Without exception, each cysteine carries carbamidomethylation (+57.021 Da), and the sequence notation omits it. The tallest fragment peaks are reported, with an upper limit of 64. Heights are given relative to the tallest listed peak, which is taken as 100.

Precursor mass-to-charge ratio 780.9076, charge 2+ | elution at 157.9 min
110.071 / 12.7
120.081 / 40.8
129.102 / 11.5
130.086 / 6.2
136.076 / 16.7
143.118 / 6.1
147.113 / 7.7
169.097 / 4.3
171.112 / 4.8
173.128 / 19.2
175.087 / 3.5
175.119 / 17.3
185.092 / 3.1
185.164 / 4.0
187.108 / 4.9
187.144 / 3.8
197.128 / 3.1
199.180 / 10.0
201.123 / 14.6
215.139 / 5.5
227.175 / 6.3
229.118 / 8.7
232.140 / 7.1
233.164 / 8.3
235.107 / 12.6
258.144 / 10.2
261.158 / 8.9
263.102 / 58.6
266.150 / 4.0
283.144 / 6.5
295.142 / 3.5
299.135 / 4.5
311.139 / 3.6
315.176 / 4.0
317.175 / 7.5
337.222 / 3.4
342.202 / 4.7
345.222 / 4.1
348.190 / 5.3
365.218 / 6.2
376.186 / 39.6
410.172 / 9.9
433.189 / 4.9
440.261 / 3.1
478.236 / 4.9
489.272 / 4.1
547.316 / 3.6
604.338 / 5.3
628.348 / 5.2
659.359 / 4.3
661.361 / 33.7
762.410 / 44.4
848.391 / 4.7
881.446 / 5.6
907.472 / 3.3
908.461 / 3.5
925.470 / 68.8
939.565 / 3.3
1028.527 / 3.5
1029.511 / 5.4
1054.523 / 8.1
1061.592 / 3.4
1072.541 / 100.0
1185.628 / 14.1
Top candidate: FDLIFYTGGTTIGR
Reliability: 99%
Mods: none; Chemical formula: C73H109N17O21; Precursor mass error: +1.4 ppm; Share of listed intensity explained: 76%; Backbone bonds with an ion: 11 of 13; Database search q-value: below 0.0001; Organism: Schistosoma mansoni; Precursor neutral mass: 1559.801 Da; Stretches of unproven order: F1-D2
What each peak is: 120.081 [imm(F)]; 136.076 [imm(Y)]; 143.118 [int. IG-CO]; 171.112 [int. IG]; 175.119 [y1]; 187.144 [int. TI-CO]; 197.128 [int. TI-H2O]; 199.180 [int. LI-CO]; 201.123 [int. DL-CO]; 215.139 [int. TI]; 227.175 [int. LI]; 229.118 [int. DL]; 232.140 [y2]; 233.164 [int. IF-CO]; 235.107 [a2]; 261.158 [int. IF]; 263.102 [b2]; 283.144 [int. FY-CO]; 311.139 [int. FY]; 342.202 [int. DLI]; 345.222 [y3]; 348.190 [a3]; 376.186 [b3]; 489.272 [b4]; 547.316 [y5]; 604.338 [y6]; 661.361 [y7]; 762.410 [y8]; 907.472 [y9-H2O]; 925.470 [y9]; 1054.523 [y10-H2O]; 1072.541 [y10]; 1185.628 [y11]

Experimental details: Taxonomy: Schistosoma mansoni. Conditions of this sample: material: male posterior third (back end); time: adult, 45 days after mouse infection; sex: male. Protein cleavage by trypsin.